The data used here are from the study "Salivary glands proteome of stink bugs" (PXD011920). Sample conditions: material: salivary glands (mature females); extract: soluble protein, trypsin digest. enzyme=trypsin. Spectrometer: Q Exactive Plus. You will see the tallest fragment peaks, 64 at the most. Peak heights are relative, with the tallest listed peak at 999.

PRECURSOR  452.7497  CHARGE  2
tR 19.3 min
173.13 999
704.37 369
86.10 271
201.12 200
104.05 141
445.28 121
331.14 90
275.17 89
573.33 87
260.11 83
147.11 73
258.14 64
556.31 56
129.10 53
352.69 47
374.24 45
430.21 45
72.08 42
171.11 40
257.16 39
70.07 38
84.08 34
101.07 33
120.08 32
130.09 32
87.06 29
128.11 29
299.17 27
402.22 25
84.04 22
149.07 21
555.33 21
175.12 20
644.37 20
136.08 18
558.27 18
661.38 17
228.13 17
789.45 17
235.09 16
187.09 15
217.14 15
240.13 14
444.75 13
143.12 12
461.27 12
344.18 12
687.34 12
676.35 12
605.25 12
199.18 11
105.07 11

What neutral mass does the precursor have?
By the relation M = (m/z − 1.00728) × 2, M is 903.485 Da.

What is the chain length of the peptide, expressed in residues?
Its length is 8 residues.

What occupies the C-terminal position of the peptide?
K (lysine).

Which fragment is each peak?
* 147.11 = y1+
* 275.17 = y2+
* 374.24 = y3+
* 445.28 = y4+
* 573.33 = y5+
* 704.37 = y6+
* 352.69 = y6++
* 201.12 = b2+
* 129.10 = y1-H2O+
* 130.09 = y1-NH3+
* 257.16 = y2-H2O+
* 258.14 = y2-NH3+
* 556.31 = y5-NH3+
* 687.34 = y6-NH3+
* 344.18 = y6-NH3++
* 173.13 = a2+
* 143.12 = internal-AV-CO
* 171.11 = internal-AV
* 228.13 = internal-VQ
* 260.11 = internal-MQ
* 299.17 = internal-QAV
* 331.14 = internal-MQA
* 430.21 = internal-MQAV
* 72.08 = immonium V
* 84.04 = immonium Q-NH3
* 84.08 = immonium K-NH3
* 86.10 = immonium L/I
* 101.07 = immonium Q
* 104.05 = immonium M

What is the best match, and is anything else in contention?
  SIMQAVQK (99%)